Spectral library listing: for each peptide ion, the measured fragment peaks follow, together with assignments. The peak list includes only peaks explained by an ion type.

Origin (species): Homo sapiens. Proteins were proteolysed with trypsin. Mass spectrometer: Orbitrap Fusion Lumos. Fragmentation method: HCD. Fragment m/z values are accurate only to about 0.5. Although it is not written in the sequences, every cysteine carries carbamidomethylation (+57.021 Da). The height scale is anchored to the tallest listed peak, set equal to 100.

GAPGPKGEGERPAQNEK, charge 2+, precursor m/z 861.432
380.3: 4 <b5> | 686.4: 4 <y6> |
687.4: 1 <y6 isotope> | 694.5: 2 <b8> |
720.4: 7 <y13 2+> | 733.4: 5 <b9-H2O> |
788.4: 9 <b16 2+ or y15-H2O 2+> | 797.5: 100 <y15 2+> |
842.6: 2 <y7> | 852.5: 11 <p-H2O 2+> |
1028.5: 4 <y9> | 1036.5: 2 <b11> |
1037.5: 1 <b11 isotope> | 1214.6: 6 <y11> |
1215.6: 2 <y11 isotope>
P(correct): 99%

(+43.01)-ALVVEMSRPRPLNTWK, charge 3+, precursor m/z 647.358
129.2: 16 <y1-H2O> | 130.1: 17 <y1-NH3> |
147.2: 25 <y1> | 159.1: 33 <W immonium> |
228.2: 53 <b2> | 327.4: 24 <b3> |
333.4: 11 <y2> | 641.7: 62 <p-H2O 3+> |
693.5: 13 <y11 2+> | 754.0: 13 <b13 2+> |
758.0: 30 <y12 2+> | 758.5: 26 <y6> |
795.5: 7 <b14-H2O 2+> | 804.5: 59 <b14 2+> |
807.5: 100 <y13 2+> | 857.0: 78 <y14 2+> |
897.5: 61 <b15 2+> | 914.0: 37 <y15 2+>
P(correct): 85%

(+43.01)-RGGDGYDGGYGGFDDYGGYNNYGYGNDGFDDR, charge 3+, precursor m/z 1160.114
136.1: 23 <Y immonium> | 175.1: 8 <y1> |
200.1: 27 <b1> | 290.2: 18 <y2> |
405.2: 12 <y3> | 429.2: 11 <b4> |
609.3: 31 <y5> | 610.3: 6 <y5 isotope> |
649.4: 13 <b6> | 724.4: 14 <y6> |
747.4: 6 <b7-NH3> | 764.4: 19 <b7> |
765.3: 10 <b7 isotope> | 838.3: 11 <y7> |
878.4: 17 <b9> | 879.4: 5 <b9 isotope> |
895.4: 67 <y8> | 896.4: 20 <y8 isotope> |
1013.4: 6 <a10> | 1024.4: 7 <b10-NH3> |
1041.4: 32 <b10> | 1042.4: 14 <b10 isotope> |
1058.5: 21 <y9> | 1059.5: 11 <y9 isotope> |
1081.4: 5 <b11-NH3> | 1097.5: 6 <y10-H2O> |
1098.5: 20 <b11> | 1099.4: 8 <b11 isotope> |
1115.5: 100 <y10> | 1116.5: 38 <y10 isotope> |
1155.5: 12 <b12> | 1156.4: 8 <b12 isotope> |
1278.5: 27 <y11> | 1279.5: 14 <y11 isotope> |
1285.5: 5 <b13-NH3> | 1302.5: 11 <b13> |
1303.5: 7 <b13 isotope> | 1392.5: 8 <y12> |
1393.6: 6 <y12 isotope>
P(correct): 85%

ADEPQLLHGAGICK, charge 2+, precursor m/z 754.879
129.1: 7 <y1-H2O> | 147.1: 5 <y1> |
187.0: 10 <b2> | 307.2: 29 <y2> |
316.1: 7 <b3> | 477.3: 7 <y4> |
541.3: 8 <b5> | 548.3: 5 <y5> |
597.4: 100 <y11 2+> | 605.4: 32 <y6> |
606.4: 5 <y6 isotope> | 652.9: 31 <y12-H2O 2+> |
661.9: 21 <y12 2+> | 719.4: 8 <y13 2+> |
742.4: 41 <y7> | 743.4: 10 <y7 isotope> |
745.9: 16 <p-H2O 2+> | 767.4: 10 <b7> |
855.5: 36 <y8> | 856.5: 6 <y8 isotope> |
887.5: 5 <b8-NH3> | 904.5: 13 <b8> |
968.6: 19 <y9> | 969.5: 6 <y9 isotope> |
1032.5: 5 <b10> | 1089.5: 5 <b11> |
1096.6: 7 <y10> | 1174.6: 7 <a12> |
1193.6: 23 <y11> | 1194.7: 8 <y11 isotope> |
1202.7: 15 <b12>
P(correct): 99%